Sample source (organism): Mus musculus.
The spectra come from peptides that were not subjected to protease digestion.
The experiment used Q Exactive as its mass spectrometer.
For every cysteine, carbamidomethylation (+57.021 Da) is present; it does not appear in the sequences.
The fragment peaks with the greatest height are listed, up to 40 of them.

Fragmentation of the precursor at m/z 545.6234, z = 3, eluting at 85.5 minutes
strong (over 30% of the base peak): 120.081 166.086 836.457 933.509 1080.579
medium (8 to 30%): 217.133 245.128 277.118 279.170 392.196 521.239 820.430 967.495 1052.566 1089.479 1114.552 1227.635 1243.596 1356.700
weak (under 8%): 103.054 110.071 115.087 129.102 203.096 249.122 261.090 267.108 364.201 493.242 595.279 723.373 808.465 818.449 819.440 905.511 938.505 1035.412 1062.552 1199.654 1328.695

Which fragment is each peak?
110.071 -> immonium H, 120.081 -> immonium F, 166.086 -> y1, 217.133 -> internal PF-CO, 245.128 -> internal PF, 249.122 -> internal FE-CO, 267.108 -> internal HE, 277.118 -> internal FE, 279.170 -> y2, 392.196 -> internal PFF, 521.239 -> internal PFFE, 723.373 -> b7, 808.465 -> a8, 818.449 -> b8-H2O, 819.440 -> b8-NH3, 836.457 -> b8, 905.511 -> a9, 933.509 -> b9, 1080.579 -> b10, 1199.654 -> a11, 1227.635 -> b11, 1328.695 -> a12, 1356.700 -> b12

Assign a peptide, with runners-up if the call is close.
#1 KIHESAGLPFFEIF (firm)